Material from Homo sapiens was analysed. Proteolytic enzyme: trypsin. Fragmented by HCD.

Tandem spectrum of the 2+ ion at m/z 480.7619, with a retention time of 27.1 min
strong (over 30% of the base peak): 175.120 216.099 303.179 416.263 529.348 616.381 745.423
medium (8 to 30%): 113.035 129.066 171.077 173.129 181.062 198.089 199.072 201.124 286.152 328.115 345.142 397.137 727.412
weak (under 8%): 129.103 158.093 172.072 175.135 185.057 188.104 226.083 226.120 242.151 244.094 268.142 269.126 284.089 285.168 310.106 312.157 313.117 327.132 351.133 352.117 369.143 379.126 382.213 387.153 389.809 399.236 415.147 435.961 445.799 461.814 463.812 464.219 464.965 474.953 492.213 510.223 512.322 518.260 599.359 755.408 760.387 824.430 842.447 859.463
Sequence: TNESLIQR (99%)
Modified residues: none; Error: +5.9 ppm; Matched intensity: 78%; Protein: Spindle and centriole-associated protein 1 (SPICE1, Q8N0Z3); Taxon: Homo sapiens; Order taken from the database: none
Ions assigned: 158.093 is y1-NH3, 173.129 is int(SL-CO), 175.120 is y1, 188.104 is a2, 198.089 is b2-H2O, 199.072 is b2-NH3, 201.124 is int(SL), 216.099 is b2, 226.083 is int(NE-H2O), 242.151 is int(IQ), 244.094 is int(NE), 285.168 is y2-H2O, 286.152 is y2-NH3, 303.179 is y2, 327.132 is b3-H2O, 328.115 is b3-NH3, 345.142 is b3, 399.236 is y3-NH3, 415.147 is b4-NH3, 416.263 is y3, 512.322 is y4-NH3, 529.348 is y4, 599.359 is y5-NH3, 616.381 is y5, 727.412 is y6-H2O, 745.423 is y6, 842.447 is y7-NH3, 859.463 is y7